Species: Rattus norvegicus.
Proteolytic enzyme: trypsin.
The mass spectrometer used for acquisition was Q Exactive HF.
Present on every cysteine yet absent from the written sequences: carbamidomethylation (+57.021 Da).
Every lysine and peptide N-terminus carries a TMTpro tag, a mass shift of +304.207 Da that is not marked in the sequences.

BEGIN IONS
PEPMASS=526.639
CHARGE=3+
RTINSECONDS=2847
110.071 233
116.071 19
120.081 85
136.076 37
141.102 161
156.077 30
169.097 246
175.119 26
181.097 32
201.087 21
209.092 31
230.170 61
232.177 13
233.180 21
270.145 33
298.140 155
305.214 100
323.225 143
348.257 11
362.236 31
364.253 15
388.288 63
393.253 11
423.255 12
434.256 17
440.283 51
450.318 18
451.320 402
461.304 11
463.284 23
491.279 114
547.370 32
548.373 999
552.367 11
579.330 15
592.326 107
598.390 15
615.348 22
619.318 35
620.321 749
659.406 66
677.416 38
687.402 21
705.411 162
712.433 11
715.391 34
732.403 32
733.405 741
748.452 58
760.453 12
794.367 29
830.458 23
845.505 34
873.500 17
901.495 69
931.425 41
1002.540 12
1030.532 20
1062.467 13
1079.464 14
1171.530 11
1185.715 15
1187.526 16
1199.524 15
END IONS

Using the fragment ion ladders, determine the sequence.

Precursor m/z = 526.639, charge = 3+, neutral mass = 1576.895 Da.

From the C-terminus, the y series, with water plus one proton (19.018) as its origin:
y1 451.320: +432.302 = K(+304.21)
y2 548.373: +97.053 = P
y3 677.416: +129.043 = E
y4 748.452: +71.036 = A
y5 845.505: +97.053 = P
What is left from the last y ion to MH+: 732.40 = a gap, not read here

For the b series, read from the N-terminus and start from a proton (1.007):
b1 362.236: +361.229 = G with the terminal +304.21
b2 491.279: +129.043 = E
b3 620.321: +129.042 = E
b4 733.405: +113.084 = L/I
b5 830.458: +97.053 = P
b6 901.495: +71.037 = A
b7 1030.532: +129.037 = E
(MH+ - H2O) less the final b ion: 529.36 = a gap that may be K(+304.21) + P (this step gives no order)

The matched sequence, GEELPAEPK, has a theoretical mass of 1576.896 Da. The masses do not tell L from I, so that choice is not read from the ladders.

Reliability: 99%
Peaks accounted for:
  141.102 internal PA-CO
  169.097 internal PA
  201.087 internal AE
  298.140 internal PAE
  305.214 intact tag
  362.236 b1
  423.255 y5++
  451.320 y1
  463.284 a2
  491.279 b2
  548.373 y2
  592.326 a3
  620.321 b3
  659.406 y3-H2O
  677.416 y3
  705.411 a4
  715.391 b4-H2O
  733.405 b4
  748.452 y4
  830.458 b5
  845.505 y5
  873.500 a6
  901.495 b6
  1002.540 a7
  1030.532 b7